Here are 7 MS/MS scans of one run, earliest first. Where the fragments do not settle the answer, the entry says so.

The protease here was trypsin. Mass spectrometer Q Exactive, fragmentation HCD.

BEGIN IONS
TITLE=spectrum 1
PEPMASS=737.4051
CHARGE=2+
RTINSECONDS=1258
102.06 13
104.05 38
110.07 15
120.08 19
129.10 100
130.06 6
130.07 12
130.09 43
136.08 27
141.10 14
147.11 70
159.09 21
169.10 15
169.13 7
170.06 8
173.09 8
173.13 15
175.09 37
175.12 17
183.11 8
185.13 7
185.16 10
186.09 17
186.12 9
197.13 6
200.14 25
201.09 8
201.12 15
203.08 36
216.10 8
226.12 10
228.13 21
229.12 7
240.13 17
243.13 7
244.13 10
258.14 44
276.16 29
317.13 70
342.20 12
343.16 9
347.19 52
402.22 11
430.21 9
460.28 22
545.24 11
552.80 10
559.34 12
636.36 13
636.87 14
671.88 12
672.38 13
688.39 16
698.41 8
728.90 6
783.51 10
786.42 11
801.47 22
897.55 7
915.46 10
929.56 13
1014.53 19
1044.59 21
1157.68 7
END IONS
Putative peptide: MANLDKIEVIAEK, firm
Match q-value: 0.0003
Neutral mass: 1472.796 Da
Fragment ions: 102.06 imm. E, 104.05 imm. M, 129.10 y1-H2O, 130.09 y1-NH3, 147.11 y1, 173.09 internal AE-CO, 175.09 a2, 185.13 internal IA, 186.09 internal AN, 200.14 internal NL-CO, 201.09 internal AE, 201.12 internal LD-CO, 203.08 b2, 228.13 internal NL, 229.12 internal LD, 243.13 internal IE, 244.13 internal DK, 258.14 y2-H2O, 276.16 y2, 317.13 b3, 342.20 internal IEV, 343.16 internal NLD, 347.19 y3, 402.22 a4, 430.21 b4, 460.28 y4, 545.24 b5, 559.34 y5, 636.36 y11++, 636.87 y11++ 13C, 671.88 y12++, 672.38 y12++ 13C, 688.39 y6, 786.42 b7, 801.47 y7, 915.46 b8, 929.56 y8, 1014.53 b9, 1044.59 y9, 1157.68 y10

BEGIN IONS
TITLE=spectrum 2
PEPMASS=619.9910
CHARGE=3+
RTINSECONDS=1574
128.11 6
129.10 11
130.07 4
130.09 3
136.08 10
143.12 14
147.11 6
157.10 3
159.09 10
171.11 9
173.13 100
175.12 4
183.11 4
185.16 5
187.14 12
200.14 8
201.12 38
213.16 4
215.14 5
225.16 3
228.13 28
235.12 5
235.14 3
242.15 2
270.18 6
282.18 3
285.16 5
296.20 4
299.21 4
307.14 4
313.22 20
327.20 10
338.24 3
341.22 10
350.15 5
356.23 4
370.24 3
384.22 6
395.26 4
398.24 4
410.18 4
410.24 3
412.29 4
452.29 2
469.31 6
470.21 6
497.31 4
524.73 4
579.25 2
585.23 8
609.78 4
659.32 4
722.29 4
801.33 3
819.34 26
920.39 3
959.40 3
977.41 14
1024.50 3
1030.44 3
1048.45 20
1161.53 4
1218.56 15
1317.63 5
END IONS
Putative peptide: TVLGGIVGIAGTPHDYC[Carbamidomethyl]K, firm
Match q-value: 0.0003
Neutral mass: 1856.951 Da
Fragment ions: 129.10 y1-H2O, 130.09 y1-NH3, 136.08 imm. Y, 143.12 internal LG-CO, 147.11 y1, 157.10 internal VG, 171.11 internal LG, 173.13 a2, 183.11 b2-H2O, 185.16 internal VL-CO, 201.12 b2, 213.16 internal VL, 228.13 internal LGG, 235.12 internal PH, 242.15 internal GIA, 270.18 internal VLG, 296.20 b3-H2O, 307.14 y2, 327.20 internal VLGG, 341.22 internal LGGI, 350.15 internal PHD, 410.18 y6++, 410.24 b5-H2O, 470.21 y3, 524.73 y9++, 585.23 y4, 609.78 y11++, 659.32 y12++, 722.29 y5, 801.33 y6-H2O, 819.34 y6, 920.39 y7, 959.40 y8-H2O, 977.41 y8, 1030.44 y9-H2O, 1048.45 y9, 1161.53 y10, 1218.56 y11, 1317.63 y12

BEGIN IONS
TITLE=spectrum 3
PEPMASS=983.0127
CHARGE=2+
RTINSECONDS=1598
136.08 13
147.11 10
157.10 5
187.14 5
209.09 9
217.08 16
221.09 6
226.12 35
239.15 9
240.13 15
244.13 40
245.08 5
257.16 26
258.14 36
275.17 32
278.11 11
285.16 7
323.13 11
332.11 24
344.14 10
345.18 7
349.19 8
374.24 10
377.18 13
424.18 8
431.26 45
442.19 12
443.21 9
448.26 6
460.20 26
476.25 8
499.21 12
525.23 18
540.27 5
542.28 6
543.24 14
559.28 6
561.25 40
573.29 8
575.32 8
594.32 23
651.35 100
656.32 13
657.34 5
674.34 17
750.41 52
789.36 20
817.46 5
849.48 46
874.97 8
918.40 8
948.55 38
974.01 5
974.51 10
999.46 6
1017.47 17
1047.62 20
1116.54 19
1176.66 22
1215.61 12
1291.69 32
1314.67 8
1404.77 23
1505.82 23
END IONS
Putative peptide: TDDKTLDEVVVVGYGVQK, firm
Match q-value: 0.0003
Neutral mass: 1964.011 Da
Fragment ions: 136.08 imm. Y, 147.11 y1, 157.10 internal VG, 217.08 b2, 221.09 internal GY, 244.13 internal DK, 245.08 internal DE, 257.16 y2-H2O, 258.14 y2-NH3, 275.17 y2, 278.11 internal GYG, 285.16 internal GVQ, 332.11 b3, 344.14 internal DEV, 345.18 internal DKT, 374.24 y3, 377.18 internal VGYG, 431.26 y4, 442.19 b4-H2O, 443.21 internal DEVV, 460.20 b4, 543.24 b5-H2O, 561.25 b5, 594.32 y5, 651.35 y6, 656.32 b6-H2O, 674.34 b6, 750.41 y7, 789.36 b7, 817.46 y15++, 849.48 y8, 874.97 y16++, 918.40 b8, 948.55 y9, 974.01 p-H2O++, 974.51 p-H2O++ 13C, 999.46 b9-H2O, 1017.47 b9, 1047.62 y10, 1116.54 b10, 1176.66 y11, 1215.61 b11, 1291.69 y12, 1314.67 b12, 1404.77 y13, 1505.82 y14

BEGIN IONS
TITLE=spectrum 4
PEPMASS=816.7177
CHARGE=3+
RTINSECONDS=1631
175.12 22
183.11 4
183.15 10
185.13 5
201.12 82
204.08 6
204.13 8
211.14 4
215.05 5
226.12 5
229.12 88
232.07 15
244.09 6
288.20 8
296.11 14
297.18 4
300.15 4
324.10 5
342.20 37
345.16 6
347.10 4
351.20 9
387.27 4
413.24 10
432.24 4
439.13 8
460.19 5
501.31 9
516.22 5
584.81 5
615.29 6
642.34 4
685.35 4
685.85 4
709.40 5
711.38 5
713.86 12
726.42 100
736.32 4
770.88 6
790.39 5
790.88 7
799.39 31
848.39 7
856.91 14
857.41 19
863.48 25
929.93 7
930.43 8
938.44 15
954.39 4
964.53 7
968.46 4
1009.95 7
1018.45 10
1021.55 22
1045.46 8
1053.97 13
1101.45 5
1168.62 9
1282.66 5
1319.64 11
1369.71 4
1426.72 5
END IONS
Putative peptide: DLIAC[Carbamidomethyl]YDGNGSNFGTHPQNVLR, fair; or DLLAC[Carbamidomethyl]YDGNGSNFGTHPQNVLR, speculative
Neutral mass: 2447.131 Da
Fragment ions (best match): 175.12 y1, 185.13 internal IA, 201.12 a2, 204.08 internal AC[Carbamidomethyl]-CO, 226.12 internal PQ, 229.12 b2, 232.07 internal AC[Carbamidomethyl], 288.20 y2, 296.11 internal C[Carbamidomethyl]Y-CO, 324.10 internal C[Carbamidomethyl]Y, 342.20 b3, 345.16 internal IAC[Carbamidomethyl], 387.27 y3, 413.24 b4, 432.24 y7++, 439.13 internal C[Carbamidomethyl]YD, 501.31 y4, 584.81 y10++, 685.35 y12++, 685.85 y12++ 13C, 709.40 y6-NH3, 713.86 y13++, 726.42 y6, 770.88 y14++, 790.39 y15-H2O++, 790.88 y15-NH3++, 799.39 y15++, 848.39 y16-NH3++, 856.91 y16++, 857.41 y16++ 13C, 863.48 y7, 929.93 y17-NH3++, 930.43 y17-NH3++ 13C, 938.44 y17++, 964.53 y8, 1009.95 y18-NH3++, 1018.45 y18++, 1021.55 y9, 1045.46 y19-NH3++, 1053.97 y19++, 1168.62 y10, 1282.66 y11, 1369.71 y12, 1426.72 y13

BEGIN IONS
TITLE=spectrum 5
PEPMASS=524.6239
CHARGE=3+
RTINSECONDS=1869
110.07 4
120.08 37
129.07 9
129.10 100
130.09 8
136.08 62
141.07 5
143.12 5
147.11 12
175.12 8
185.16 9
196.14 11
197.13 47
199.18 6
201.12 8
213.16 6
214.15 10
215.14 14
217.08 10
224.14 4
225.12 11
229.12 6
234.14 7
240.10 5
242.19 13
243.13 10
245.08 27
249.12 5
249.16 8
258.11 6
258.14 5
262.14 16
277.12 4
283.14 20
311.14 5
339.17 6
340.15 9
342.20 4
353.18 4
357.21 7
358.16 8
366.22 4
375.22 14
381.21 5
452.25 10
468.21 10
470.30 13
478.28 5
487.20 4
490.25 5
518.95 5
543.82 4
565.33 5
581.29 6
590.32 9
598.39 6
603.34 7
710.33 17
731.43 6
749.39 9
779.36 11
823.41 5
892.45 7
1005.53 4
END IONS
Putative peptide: QLDELEIKLDLKD, firm
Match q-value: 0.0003
Neutral mass: 1570.850 Da
Fragment ions: 214.15 a2, 224.14 b2-H2O, 225.12 b2-NH3, 262.14 y2, 339.17 b3-H2O, 340.15 b3-NH3, 342.20 internal LDL, 357.21 y3-H2O, 358.16 internal LDE, 366.22 y6++, 375.22 y3, 468.21 b4-H2O, 470.30 internal IKLD, 478.28 y8-H2O++, 487.20 internal DELE, 490.25 y4, 543.82 y9++, 581.29 b5-H2O, 590.32 b10-H2O++, 603.34 y5, 710.33 b6-H2O, 731.43 y6, 823.41 b7-H2O

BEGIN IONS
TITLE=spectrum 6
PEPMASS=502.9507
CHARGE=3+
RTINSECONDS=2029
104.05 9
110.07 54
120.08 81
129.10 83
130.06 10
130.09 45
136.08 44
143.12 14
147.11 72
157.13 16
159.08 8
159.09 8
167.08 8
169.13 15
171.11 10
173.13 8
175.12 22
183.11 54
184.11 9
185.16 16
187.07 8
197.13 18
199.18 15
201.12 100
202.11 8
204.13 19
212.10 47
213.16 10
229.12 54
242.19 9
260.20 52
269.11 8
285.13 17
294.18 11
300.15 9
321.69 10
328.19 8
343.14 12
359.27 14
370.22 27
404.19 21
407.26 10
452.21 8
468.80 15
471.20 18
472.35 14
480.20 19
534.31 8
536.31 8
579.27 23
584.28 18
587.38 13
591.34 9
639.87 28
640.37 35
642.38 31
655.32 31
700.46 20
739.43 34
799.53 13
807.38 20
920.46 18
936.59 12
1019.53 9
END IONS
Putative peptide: IDPNMHVIDIVLK, firm
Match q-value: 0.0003
Neutral mass: 1505.830 Da
Fragment ions: 104.05 imm. M, 110.07 imm. H, 129.10 y1-H2O, 130.09 y1-NH3, 147.11 y1, 184.11 internal PN-CO, 185.16 internal VI-CO, 201.12 a2, 212.10 internal PN, 213.16 internal VI, 229.12 b2, 242.19 y2-H2O, 260.20 y2, 269.11 internal MH, 328.19 internal VID, 343.14 internal PNM, 359.27 y3, 404.19 b7++, 468.80 y8++, 472.35 y4, 480.20 internal PNMH, 534.31 y9++, 579.27 internal PNMHV, 587.38 y5, 591.34 y10++, 639.87 y11++, 640.37 y11++ 13C, 700.46 y6, 799.53 y7, 807.38 b7, 920.46 b8, 936.59 y8

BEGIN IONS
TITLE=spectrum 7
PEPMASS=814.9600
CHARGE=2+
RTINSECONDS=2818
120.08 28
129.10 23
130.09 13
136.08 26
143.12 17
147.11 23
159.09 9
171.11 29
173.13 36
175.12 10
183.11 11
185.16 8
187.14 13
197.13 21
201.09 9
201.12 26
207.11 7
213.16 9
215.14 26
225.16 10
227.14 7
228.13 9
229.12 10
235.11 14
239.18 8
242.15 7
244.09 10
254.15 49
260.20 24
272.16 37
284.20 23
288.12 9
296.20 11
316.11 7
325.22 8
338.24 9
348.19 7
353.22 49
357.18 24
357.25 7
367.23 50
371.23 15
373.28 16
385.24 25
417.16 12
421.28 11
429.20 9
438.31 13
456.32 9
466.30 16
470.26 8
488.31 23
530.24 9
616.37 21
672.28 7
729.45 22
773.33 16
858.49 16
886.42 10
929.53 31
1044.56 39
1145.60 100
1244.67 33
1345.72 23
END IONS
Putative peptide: LGLTVTDAELQDILK, firm
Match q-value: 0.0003
Neutral mass: 1627.905 Da
Fragment ions: 129.10 y1-H2O, 130.09 y1-NH3, 143.12 a2, 147.11 y1, 171.11 b2, 173.13 internal TV-CO, 183.11 internal TV-H2O, 187.14 internal LT-CO, 197.13 internal LT-H2O, 201.09 internal AE, 201.12 internal TV, 215.14 internal LT, 229.12 internal DI, 242.15 internal LQ, 244.09 internal QD, 254.15 internal GLT-H2O, 260.20 y2, 272.16 internal GLT, 284.20 b3, 288.12 internal TDA, 316.11 internal DAE, 357.18 internal LQD, 357.25 a4, 367.23 b4-H2O, 371.23 internal GLTV, 373.28 y3, 385.24 b4, 417.16 internal TDAE, 429.20 internal DAEL, 466.30 b5-H2O, 470.26 internal LQDI, 488.31 y4, 616.37 y5, 729.45 y6, 858.49 y7, 929.53 y8, 1044.56 y9, 1145.60 y10, 1244.67 y11, 1345.72 y12